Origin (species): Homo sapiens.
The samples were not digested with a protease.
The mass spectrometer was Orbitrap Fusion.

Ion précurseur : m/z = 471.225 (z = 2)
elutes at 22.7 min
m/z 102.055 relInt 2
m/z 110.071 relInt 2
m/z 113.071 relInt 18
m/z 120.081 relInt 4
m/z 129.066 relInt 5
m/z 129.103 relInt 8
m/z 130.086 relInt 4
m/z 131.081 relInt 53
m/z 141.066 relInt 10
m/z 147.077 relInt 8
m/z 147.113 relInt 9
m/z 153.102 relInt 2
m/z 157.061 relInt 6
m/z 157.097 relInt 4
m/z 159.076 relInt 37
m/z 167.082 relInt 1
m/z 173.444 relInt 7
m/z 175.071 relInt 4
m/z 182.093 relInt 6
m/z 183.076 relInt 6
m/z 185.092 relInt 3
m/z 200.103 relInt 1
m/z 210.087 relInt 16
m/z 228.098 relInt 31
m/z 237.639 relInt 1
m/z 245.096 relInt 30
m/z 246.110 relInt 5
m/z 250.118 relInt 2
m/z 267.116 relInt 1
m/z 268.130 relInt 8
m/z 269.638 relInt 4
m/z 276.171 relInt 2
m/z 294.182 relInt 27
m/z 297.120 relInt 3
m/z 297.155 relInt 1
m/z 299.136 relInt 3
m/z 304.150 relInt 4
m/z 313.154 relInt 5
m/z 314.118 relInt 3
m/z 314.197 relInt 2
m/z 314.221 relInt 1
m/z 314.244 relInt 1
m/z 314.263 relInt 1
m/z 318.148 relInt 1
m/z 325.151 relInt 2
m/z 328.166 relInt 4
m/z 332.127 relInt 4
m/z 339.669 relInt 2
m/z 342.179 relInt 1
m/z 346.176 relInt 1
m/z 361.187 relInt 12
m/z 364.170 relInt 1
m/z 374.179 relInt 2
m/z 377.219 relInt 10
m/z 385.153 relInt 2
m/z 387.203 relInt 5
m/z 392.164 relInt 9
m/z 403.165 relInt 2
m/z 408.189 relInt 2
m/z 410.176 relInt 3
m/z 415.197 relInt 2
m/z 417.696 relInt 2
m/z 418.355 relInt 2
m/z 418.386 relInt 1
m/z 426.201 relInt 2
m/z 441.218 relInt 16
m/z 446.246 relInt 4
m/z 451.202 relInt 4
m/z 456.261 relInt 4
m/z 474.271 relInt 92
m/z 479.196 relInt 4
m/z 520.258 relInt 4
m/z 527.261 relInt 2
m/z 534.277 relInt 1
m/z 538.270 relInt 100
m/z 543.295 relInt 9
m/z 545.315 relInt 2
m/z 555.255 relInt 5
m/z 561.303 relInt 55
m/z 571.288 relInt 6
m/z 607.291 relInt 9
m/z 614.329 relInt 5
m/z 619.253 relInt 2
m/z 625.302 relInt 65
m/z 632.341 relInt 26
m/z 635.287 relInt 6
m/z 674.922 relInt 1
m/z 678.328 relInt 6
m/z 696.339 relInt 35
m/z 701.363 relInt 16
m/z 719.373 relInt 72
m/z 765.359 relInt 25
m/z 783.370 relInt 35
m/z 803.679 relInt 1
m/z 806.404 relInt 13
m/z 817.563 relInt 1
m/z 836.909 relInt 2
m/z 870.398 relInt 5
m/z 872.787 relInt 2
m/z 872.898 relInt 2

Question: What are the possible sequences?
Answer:
1. ASSASPM(+15.99)FK	99%

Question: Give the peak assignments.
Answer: 147.11: y1, 294.18: y2, 441.22: y3, 538.27: y4, 269.64: y4++, 625.30: y5, 313.15: y5++, 696.34: y6, 783.37: y7, 870.40: y8, 159.08: b2, 246.11: b3, 129.10: y1-H2O, 130.09: y1-NH3, 276.17: y2-H2O, 377.22: y3-CH4SO, 474.27: y4-CH4SO, 520.26: y4-H2O, 237.64: y4-CH4SO++, 561.30: y5-CH4SO, 607.29: y5-H2O, 304.15: y5-H2O++, 632.34: y6-CH4SO, 678.33: y6-H2O, 339.67: y6-H2O++, 719.37: y7-CH4SO, 765.36: y7-H2O, 806.40: y8-CH4SO, 141.07: b2-H2O, 228.10: b3-H2O, 299.14: b4-H2O, 131.08: a2, 147.08: internal SS-CO, 157.06: internal SS-H2O, 157.10: internal SP-CO, 167.08: internal SP-H2O, 175.07: internal SS, 185.09: internal SP, 245.10: internal PM(+15.99), 314.12: internal SPM(+15.99)-H2O, 332.13: internal SPM(+15.99), 392.16: internal PM(+15.99)F, 403.17: internal ASPM(+15.99), 479.20: internal SPM(+15.99)F, 120.08: immonium F

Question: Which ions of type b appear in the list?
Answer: b2 and b3.

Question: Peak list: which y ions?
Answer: y1, y2, y3, y4, y5, y6, y7 and y8.